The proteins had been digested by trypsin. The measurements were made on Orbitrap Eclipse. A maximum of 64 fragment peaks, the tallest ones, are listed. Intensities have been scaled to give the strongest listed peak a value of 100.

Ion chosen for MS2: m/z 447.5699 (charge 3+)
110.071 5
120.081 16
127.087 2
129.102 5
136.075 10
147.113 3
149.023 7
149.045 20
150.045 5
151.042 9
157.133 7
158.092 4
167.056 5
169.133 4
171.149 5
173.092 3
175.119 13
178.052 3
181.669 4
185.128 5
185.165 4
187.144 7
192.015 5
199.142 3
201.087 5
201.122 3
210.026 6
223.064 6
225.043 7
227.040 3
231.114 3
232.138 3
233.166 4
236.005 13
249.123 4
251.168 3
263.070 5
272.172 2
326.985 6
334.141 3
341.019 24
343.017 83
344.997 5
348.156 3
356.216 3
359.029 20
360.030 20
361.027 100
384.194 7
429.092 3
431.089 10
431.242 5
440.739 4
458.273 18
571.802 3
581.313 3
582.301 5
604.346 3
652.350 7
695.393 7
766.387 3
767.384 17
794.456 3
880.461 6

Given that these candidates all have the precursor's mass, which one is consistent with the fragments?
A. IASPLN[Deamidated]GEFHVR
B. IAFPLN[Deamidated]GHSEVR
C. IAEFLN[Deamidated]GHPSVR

Candidate C, IAEFLN[Deamidated]GHPSVR. Matches among the b and y ions: 2 for A, 2 for B and 8 for C.

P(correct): 0.99
Annotation: y1 at 175.119, y4 at 458.273, y6 at 652.350, y7 at 767.384, y7^2 at 384.194, y8 at 880.461, y8^2 at 440.739, b2 at 185.128, y1-NH3 at 158.092, a2 at 157.133, H immonium at 110.071, F immonium at 120.081